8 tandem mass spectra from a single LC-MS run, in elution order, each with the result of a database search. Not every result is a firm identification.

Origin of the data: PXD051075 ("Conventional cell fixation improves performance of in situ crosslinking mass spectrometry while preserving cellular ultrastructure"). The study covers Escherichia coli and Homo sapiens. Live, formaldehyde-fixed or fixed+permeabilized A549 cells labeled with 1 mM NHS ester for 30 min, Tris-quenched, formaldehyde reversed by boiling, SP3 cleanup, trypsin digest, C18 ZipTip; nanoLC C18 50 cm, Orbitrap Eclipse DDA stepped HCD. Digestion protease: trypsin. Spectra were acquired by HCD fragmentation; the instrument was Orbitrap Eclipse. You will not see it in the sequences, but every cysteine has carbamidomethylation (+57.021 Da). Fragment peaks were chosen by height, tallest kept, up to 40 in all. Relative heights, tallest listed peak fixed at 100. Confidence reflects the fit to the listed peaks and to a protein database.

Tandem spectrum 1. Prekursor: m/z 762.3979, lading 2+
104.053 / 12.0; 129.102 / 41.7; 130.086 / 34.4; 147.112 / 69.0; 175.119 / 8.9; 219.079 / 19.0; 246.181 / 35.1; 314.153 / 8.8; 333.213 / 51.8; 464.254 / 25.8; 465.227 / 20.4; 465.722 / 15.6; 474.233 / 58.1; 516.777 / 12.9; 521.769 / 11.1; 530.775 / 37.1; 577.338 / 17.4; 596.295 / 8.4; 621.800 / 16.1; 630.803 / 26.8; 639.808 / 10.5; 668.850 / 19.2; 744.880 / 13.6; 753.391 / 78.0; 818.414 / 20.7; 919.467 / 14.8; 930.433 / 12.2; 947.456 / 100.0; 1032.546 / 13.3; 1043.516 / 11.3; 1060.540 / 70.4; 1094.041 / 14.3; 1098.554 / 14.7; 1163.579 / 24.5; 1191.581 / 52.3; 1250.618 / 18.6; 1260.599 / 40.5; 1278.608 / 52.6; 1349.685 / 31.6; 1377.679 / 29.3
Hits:
- QLREYQELMSVK, probability 99%
PTMs: none; Monoisotopic mass: 1522.7814 Da; Precursor mass error: -0.1 ppm; Share of listed intensity explained: 91%; Residues the ladder does not order: Q1-Q6
Interpreted peaks:
104.053	immonium M
129.102	y1-H2O
130.086	y1-NH3
147.112	y1
219.079	internal MS
246.181	y2
333.213	y3
464.254	y4
465.227	b7-H2O(2+)
465.722	b7-NH3(2+)
474.233	b7(2+)
521.769	b8-H2O(2+)
530.775	b8(2+)
577.338	y5
596.295	b9(2+)
630.803	b10-H2O(2+)
639.808	b10(2+)
753.391	parent-H2O(2+)
818.414	b6
919.467	a7
930.433	b7-NH3
947.456	b7
1032.546	a8
1043.516	b8-NH3
1060.540	b8
1163.579	a9
1191.581	b9
1250.618	a10
1260.599	b10-H2O
1278.608	b10
1349.685	a11
1377.679	b11

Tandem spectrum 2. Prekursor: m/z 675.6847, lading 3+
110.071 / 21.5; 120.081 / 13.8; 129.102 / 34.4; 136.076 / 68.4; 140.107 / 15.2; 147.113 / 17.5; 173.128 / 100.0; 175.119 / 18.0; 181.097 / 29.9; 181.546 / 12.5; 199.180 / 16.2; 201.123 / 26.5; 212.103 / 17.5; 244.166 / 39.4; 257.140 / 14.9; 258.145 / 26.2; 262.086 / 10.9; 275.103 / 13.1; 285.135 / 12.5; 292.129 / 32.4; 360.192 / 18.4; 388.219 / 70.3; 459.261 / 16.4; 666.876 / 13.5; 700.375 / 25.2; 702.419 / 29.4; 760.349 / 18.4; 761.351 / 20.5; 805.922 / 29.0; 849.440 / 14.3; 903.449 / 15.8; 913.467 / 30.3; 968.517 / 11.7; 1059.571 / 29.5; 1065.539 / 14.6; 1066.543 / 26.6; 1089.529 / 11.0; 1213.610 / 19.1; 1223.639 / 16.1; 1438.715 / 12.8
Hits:
- SIGASPNPFSVHTATAVPSGK, probability 90%
PTMs: none; Monoisotopic mass: 2024.0327 Da; Precursor mass error: -0.2 ppm; Share of listed intensity explained: 33%; Residues the ladder does not order: S1-I2, A4-V11, H12-V17, P18-G20
Interpreted peaks:
110.071	immonium H
120.081	immonium F
129.102	y1-H2O
147.113	y1
173.128	a2
201.123	b2
258.145	b3
388.219	y4
968.517	y10

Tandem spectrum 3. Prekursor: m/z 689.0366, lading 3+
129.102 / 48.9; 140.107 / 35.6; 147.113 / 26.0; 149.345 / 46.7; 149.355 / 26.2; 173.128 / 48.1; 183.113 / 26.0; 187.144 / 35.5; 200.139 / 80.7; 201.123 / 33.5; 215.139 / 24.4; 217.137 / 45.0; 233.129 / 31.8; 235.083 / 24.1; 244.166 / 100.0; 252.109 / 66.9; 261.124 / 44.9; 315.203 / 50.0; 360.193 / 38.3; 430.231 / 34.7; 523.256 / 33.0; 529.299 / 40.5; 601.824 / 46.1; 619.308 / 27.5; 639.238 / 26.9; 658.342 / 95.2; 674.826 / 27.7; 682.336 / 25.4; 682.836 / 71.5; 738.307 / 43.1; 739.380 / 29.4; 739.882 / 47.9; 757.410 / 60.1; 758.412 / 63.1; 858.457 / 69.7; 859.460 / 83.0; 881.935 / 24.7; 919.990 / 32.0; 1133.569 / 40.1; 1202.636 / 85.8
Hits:
- NLPYVYIPSKTDLGAAAGSK, probability 60%
Interpreted peaks:
129.102	y1-H2O
147.113	y1
200.139	a2
601.824	y13(2+)
739.882	y15(2+)
1202.636	y13
Apparently also in the isolation window: NHEEEVKGLQAQIASSGLTVEVDAPK (4+), giving y2 244.166, b2 252.109, y3 315.203, y4 430.231, y5 529.299, b5 639.238, y6 658.342, b6 738.307, y7 757.410, y8 858.457

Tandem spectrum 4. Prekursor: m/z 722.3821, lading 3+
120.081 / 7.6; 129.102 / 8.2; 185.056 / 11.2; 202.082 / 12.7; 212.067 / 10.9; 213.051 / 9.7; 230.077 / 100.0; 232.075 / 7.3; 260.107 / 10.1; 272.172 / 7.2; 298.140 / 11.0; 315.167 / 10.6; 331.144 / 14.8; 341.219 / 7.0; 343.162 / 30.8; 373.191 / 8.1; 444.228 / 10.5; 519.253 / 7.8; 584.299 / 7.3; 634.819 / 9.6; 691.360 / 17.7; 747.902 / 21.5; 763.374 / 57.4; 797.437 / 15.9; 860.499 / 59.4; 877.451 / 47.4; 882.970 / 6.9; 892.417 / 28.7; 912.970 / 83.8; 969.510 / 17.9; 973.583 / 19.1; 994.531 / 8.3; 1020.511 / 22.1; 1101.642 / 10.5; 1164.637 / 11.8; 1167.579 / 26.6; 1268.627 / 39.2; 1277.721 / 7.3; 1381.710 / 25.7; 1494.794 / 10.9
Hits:
- EGTIGDMAILGITESFQVKR, probability 60%
Interpreted peaks:
120.081	immonium F
882.970	y16(2+)
994.531	y8
1164.637	y10
1277.721	y11
Apparently also in the isolation window: DNIACVILTFKEPFGTEGR (3+), giving b2 230.077, b3 343.162, y5 519.253, y7 763.374, y8 892.417, y9 1020.511, y10 1167.579, y11 1268.627, y12 1381.710, y13 1494.794

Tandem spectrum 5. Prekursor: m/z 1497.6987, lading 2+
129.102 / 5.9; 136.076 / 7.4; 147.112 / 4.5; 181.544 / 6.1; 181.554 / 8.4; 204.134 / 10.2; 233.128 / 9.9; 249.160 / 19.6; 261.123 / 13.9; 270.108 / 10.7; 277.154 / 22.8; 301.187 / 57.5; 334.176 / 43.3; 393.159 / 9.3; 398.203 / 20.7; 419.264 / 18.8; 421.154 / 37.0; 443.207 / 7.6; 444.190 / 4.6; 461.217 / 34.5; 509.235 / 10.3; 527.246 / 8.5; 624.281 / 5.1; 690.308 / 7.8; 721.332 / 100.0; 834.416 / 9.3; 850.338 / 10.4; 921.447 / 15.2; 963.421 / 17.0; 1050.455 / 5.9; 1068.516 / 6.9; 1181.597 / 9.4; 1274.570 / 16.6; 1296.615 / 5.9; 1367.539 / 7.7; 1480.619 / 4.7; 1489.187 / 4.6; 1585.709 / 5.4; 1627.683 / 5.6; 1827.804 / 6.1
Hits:
- YLGIPGDKEYCISSDDLFSLPYCPGK, probability 99%
PTMs: only the fixed ones; Monoisotopic mass: 2993.3827 Da; Precursor mass error: +0.0 ppm; Share of listed intensity explained: 81%; Residues the ladder does not order: Y1-L2, P5-I12, S13-D16
Interpreted peaks:
129.102	y1-H2O
136.076	immonium Y
147.112	y1
204.134	y2
233.128	internal PY-CO
249.160	a2
261.123	internal PY
270.108	internal PGD
277.154	b2
301.187	y3
334.176	b3
398.203	internal PGDK
421.154	internal PYC
443.207	y4-H2O
444.190	y4-NH3
461.217	y4
527.246	internal PGDKE
624.281	y5
690.308	internal PGDKEY
721.332	y6
834.416	y7
921.447	y8
1068.516	y9
1181.597	y10
1274.570	y22(2+)
1489.187	parent-NH3(2+)
1585.709	y14

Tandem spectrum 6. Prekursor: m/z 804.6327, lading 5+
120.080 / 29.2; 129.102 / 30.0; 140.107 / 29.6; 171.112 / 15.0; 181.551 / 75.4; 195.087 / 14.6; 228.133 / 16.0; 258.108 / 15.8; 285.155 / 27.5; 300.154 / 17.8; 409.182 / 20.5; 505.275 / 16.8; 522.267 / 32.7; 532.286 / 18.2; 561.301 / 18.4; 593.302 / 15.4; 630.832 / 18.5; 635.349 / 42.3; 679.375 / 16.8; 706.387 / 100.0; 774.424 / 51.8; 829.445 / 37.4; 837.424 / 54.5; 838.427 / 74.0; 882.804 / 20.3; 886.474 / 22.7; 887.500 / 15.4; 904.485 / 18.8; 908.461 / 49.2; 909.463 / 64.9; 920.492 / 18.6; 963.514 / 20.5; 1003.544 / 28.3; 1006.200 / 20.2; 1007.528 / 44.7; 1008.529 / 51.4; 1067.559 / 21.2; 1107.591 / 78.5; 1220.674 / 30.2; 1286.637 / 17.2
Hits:
- GHVDILAPTVQELAALEKEAQTSFLHLGYLPNQLFR, probability 90%
PTMs: none; Monoisotopic mass: 4018.1316 Da; Precursor mass error: -1.1 ppm; Share of listed intensity explained: 49%; Residues the ladder does not order: G1-H2, V3-D4, P8-T9, A14-K18, E19-L25, G28-Y29, P31-R36
Interpreted peaks:
120.080	immonium F
171.112	internal LG
195.087	b2
228.133	internal VQ
258.108	internal QE
409.182	b4
522.267	b5
630.832	b12(2+)
635.349	b6
679.375	y11(2+)
706.387	b7
774.424	y6
882.804	y23(3+)
886.474	b9-H2O
887.500	y7
904.485	b9
920.492	y24(3+)
963.514	y25(3+)
1006.200	y26(3+)
1067.559	y18(2+)
1107.591	y9
1220.674	y10

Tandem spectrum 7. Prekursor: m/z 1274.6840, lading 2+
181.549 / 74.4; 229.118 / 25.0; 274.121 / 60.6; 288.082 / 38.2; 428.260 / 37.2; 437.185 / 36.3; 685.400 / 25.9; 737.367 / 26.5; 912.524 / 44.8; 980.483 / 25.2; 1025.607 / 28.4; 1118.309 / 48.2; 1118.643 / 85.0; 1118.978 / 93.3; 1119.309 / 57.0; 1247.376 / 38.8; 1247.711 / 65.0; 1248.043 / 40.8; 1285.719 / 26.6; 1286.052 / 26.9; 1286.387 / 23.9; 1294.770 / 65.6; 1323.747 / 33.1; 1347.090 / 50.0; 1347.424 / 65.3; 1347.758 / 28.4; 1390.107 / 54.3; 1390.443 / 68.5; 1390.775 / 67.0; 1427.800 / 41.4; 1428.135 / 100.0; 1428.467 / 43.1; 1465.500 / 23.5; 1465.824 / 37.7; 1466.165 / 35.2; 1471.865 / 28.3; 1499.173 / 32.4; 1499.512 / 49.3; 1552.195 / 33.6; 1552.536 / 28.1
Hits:
- DLVSSLTSGLLTIGDRFGGALDAAAK, probability 60%
Interpreted peaks:
229.118	b2

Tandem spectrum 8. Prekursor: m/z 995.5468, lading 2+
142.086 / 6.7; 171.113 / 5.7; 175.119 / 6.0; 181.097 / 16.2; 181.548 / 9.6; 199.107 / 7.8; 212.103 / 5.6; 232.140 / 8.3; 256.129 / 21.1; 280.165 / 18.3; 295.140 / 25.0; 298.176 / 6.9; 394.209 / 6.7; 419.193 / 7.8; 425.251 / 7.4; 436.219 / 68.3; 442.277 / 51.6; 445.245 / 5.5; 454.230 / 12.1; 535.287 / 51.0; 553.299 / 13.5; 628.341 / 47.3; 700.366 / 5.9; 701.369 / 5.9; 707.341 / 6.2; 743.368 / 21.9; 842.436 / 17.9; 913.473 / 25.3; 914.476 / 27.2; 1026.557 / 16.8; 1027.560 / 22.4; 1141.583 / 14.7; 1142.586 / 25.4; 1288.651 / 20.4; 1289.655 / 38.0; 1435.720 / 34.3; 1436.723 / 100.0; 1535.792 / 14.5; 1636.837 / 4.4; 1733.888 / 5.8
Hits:
- ITVVGVGAVGMACAISILMK, probability 60%
Interpreted peaks: none